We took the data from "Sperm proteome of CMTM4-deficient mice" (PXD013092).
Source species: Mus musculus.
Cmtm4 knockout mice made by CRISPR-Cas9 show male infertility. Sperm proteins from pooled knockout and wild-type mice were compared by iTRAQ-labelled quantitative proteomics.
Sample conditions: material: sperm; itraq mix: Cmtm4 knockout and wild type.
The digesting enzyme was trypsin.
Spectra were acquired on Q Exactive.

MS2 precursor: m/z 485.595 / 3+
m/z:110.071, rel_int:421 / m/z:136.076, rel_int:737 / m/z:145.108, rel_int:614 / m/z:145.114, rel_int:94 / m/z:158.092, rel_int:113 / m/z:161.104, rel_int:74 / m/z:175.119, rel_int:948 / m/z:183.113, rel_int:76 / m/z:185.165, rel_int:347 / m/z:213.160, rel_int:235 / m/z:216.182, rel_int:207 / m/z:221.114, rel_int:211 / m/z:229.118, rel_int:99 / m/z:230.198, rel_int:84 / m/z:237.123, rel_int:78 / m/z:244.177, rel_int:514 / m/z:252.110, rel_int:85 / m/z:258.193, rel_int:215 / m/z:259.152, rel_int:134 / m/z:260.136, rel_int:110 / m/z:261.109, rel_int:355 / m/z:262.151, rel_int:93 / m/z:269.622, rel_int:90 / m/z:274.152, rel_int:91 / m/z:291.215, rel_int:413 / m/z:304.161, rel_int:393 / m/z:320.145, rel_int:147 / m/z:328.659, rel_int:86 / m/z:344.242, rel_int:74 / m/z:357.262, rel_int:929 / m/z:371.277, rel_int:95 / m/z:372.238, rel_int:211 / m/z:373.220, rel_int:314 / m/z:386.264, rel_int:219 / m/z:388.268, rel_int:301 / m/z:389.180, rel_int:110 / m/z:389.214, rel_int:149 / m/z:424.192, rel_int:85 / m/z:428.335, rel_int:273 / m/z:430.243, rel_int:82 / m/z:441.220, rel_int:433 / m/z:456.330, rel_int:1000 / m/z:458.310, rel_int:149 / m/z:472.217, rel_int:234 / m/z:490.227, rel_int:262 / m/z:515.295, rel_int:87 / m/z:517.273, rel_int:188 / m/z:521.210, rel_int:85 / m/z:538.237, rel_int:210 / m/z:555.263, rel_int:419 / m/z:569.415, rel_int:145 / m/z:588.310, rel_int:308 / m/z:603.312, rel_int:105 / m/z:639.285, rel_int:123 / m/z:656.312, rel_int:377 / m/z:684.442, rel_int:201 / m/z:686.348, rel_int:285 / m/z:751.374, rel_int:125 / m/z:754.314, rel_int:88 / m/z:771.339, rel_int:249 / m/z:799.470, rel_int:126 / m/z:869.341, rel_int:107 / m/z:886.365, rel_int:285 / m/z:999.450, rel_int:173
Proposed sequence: [+144.1021]-VLVLDDTNHER, 99%
Mods: an iTRAQ 4-plex tag on the N-terminus | Molecular formula: C59[13C]3H103N18[15N]O21 | Backbone bonds with an ion: 10 of 10 | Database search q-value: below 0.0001 | Source protein: 2',3'-cyclic-nucleotide 3'-phosphodiesterase (Cnp, P16330) | Residues: 117-127 | Precursor neutral mass: 1453.763 Da
Marked peaks: 110.071 = immonium H, 145.108 = whole tag, 158.092 = y1-NH3, 175.119 = y1, 185.165 = int(LV-CO), 213.160 = int(LV), 216.182 = a1, 221.114 = y3^2, 229.118 = int(LD), 244.177 = b1, 252.110 = int(NH), 269.622 = y4-NH3^2, 304.161 = y2, 320.145 = y5-NH3^2, 328.659 = y5^2, 357.262 = b2, 424.192 = y3-NH3, 428.335 = a3, 441.220 = y3, 456.330 = b3, 538.237 = y4-NH3, 555.263 = y4, 569.415 = b4, 639.285 = y5-NH3, 656.312 = y5, 684.442 = b5, 754.314 = y6-NH3, 771.339 = y6, 799.470 = b6, 869.341 = y7-NH3, 886.365 = y7, 999.450 = y8